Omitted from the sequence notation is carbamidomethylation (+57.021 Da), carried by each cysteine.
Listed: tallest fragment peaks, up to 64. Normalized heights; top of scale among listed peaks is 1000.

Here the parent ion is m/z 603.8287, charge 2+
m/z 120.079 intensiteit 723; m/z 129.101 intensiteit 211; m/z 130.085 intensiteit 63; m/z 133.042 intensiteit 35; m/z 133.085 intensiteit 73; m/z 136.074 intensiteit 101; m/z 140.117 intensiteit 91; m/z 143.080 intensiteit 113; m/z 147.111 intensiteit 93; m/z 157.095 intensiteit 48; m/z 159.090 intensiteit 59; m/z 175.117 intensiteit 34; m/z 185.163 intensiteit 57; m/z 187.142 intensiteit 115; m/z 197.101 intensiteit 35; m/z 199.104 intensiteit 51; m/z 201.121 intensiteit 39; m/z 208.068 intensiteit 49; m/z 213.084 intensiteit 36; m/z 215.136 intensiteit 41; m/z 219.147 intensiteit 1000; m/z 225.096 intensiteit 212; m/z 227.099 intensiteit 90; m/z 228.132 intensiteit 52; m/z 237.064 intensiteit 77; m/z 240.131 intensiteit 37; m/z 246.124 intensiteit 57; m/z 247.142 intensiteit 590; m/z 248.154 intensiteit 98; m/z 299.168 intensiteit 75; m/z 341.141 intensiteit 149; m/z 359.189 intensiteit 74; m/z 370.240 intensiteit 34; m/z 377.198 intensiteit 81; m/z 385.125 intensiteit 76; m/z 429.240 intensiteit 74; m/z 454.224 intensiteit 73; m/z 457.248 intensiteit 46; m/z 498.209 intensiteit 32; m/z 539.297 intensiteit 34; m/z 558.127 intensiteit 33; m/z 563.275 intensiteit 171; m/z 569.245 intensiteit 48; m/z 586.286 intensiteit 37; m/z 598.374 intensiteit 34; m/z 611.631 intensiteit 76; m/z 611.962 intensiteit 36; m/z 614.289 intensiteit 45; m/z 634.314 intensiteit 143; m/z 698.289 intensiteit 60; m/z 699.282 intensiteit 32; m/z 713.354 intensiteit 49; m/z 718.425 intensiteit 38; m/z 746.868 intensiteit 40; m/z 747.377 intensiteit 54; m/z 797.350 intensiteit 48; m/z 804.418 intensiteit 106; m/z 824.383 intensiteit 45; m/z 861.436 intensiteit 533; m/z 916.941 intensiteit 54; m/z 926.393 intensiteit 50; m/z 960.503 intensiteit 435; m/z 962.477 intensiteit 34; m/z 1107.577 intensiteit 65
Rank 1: VFVGGLAWETK
P(correct): 99%
Monoisotopic mass: 1205.6445 Da
Backbone bonds with an ion: 8 of 10
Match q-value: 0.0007
Precursor neutral mass: 1205.643 Da
Residues whose order the peaks leave open: G5-L6, E9-T10
Interpreted peaks:
immonium F: 120.079
y1-H2O: 129.101
y1-NH3: 130.085
y1: 147.111
internal-VG: 157.095
immonium W: 159.090
a2: 219.147
internal-GGL: 228.132
b2: 247.142
internal-GGLA: 299.168
y3-H2O: 359.189
y3: 377.198
y4: 563.275
y5: 634.314
y7: 804.418
y8: 861.436
y9: 960.503
y10: 1107.577

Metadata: The study identifies Nicotiana benthamiana proteins that bind RNA fragments or signal sequences involved in selective small-RNA accumulation. RNA baits were used to trap interacting proteins, which were then identified by LC-MS/MS. Sample details: organism: Nicotiana benthamiana. The digestion used trypsin. The measurements used Orbitrap Exploris 480 as the mass spectrometer and HCD for fragmentation.